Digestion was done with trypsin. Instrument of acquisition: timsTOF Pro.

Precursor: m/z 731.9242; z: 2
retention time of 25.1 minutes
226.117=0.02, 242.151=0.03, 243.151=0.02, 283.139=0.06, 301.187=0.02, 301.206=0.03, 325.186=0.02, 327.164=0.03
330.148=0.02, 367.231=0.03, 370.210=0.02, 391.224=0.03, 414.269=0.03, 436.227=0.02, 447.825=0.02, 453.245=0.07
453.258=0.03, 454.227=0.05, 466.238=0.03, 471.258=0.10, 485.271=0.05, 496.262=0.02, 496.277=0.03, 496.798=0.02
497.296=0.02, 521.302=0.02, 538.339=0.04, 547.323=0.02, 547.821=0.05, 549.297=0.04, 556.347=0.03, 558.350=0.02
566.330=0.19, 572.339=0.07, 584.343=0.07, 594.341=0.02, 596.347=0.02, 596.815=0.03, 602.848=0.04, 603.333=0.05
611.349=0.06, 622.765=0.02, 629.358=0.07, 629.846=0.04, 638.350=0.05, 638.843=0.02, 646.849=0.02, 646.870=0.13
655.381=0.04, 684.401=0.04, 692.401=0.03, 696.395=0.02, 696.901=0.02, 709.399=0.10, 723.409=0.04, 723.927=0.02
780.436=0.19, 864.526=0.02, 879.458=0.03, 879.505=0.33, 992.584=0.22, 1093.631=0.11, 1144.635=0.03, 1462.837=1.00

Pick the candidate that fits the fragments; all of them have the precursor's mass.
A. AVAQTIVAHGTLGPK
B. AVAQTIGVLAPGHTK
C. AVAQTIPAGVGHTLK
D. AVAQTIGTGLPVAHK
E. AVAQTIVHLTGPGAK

Answer: A
Matched b and y fragment ions: 17 for A, 13 for B, 12 for C, 12 for D and 13 for E.

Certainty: almost certain
Assigned peaks:
- 301.187: y3
- 414.269: y4
- 572.339: y6
- 709.399: y7
- 780.436: y8
- 879.505: y9
- 992.584: y10
- 496.798: y10^2
- 1093.631: y11
- 547.323: y11^2
- 611.349: y12^2
- 646.870: y13^2
- 696.395: y14^2
- 242.151: b3
- 370.210: b4
- 471.258: b5
- 584.343: b6
- 602.848: y12-NH3^2
- 638.350: y13-NH3^2
- 453.245: b5-H2O
- 454.227: b5-NH3
- 566.330: b6-H2O
- 1144.635: b12-H2O
- 556.347: a6
- 723.409: precursor-NH3^2
- 1462.837: precursor
- 497.296: y10^2+i
- 696.901: y14^2+i